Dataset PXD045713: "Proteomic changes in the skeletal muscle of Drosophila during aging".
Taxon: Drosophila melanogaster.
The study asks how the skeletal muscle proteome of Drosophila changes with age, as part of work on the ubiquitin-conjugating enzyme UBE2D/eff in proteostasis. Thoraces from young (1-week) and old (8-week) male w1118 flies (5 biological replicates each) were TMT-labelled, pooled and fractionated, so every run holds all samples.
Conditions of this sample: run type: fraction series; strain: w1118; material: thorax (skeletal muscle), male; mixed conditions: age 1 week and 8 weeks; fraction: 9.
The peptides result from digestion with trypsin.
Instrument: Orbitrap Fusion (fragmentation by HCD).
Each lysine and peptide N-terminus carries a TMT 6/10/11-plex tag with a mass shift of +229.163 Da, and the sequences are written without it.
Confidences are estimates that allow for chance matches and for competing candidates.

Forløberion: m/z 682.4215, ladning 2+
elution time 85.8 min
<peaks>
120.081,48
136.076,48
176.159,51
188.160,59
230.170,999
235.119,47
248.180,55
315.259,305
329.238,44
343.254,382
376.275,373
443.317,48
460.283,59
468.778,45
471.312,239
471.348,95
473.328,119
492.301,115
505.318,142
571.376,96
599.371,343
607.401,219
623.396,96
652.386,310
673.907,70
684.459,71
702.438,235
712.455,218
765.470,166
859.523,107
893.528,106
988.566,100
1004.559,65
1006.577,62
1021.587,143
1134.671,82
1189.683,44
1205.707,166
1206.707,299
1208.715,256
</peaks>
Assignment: LQQIFEK
Match confidence: near certain
PTMs: only the fixed ones
Formula: C58[13C]8H108N12[15N]2O16
Precursor mass error: +0.6 ppm
Precursor neutral mass: 1362.828 Da
What each peak is: 120.081 imm F | 230.170 whole tag | 315.259 a1+ | 343.254 b1+ | 376.275 y1+ | 443.317 a2+ | 471.312 b2+ | 505.318 y2+ | 571.376 a3+ | 599.371 b3+ | 652.386 y3+ | 673.907 parent-NH3++ | 684.459 a4+ | 712.455 b4+ | 765.470 y4+ | 859.523 b5+ | 893.528 y5+ | 988.566 b6+ | 1004.559 y6-NH3+ | 1021.587 y6+